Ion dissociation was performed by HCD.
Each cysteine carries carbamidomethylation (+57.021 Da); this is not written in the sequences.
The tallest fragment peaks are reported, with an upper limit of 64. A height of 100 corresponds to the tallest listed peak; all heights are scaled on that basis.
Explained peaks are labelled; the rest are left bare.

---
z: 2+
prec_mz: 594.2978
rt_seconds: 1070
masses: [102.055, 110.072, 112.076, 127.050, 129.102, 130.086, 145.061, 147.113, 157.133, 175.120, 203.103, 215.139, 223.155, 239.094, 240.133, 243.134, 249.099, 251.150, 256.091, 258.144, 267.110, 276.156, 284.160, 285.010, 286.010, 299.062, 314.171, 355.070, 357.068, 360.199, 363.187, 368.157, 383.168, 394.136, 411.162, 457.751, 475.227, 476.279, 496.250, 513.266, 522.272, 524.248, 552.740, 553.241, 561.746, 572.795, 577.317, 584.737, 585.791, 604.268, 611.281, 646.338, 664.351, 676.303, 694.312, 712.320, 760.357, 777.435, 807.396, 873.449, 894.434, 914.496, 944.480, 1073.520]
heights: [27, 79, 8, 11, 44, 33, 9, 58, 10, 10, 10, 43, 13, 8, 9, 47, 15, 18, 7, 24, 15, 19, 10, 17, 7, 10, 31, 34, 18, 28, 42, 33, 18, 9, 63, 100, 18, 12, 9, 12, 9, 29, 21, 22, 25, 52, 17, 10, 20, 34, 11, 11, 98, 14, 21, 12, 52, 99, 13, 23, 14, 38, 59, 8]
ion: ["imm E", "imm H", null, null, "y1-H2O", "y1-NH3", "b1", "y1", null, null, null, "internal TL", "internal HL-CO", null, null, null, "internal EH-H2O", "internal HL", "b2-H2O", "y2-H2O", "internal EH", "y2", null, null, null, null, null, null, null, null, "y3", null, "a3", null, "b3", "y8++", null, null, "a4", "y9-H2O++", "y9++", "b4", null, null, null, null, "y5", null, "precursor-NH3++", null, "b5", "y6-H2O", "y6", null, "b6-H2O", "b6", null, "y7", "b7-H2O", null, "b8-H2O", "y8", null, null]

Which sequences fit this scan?
(carb)-TEHLSTLSEK (confidence 99%)

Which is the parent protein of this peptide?
Apolipoprotein A-I (APOA1, P02647), residues 221 to 230.

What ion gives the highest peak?
At m/z 457.751: y8++, corresponding to the last 8 residues (HLSTLSEK), charge 2+.

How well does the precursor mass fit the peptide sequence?
The calculated m/z is 594.2988, so the error is -1.6 ppm.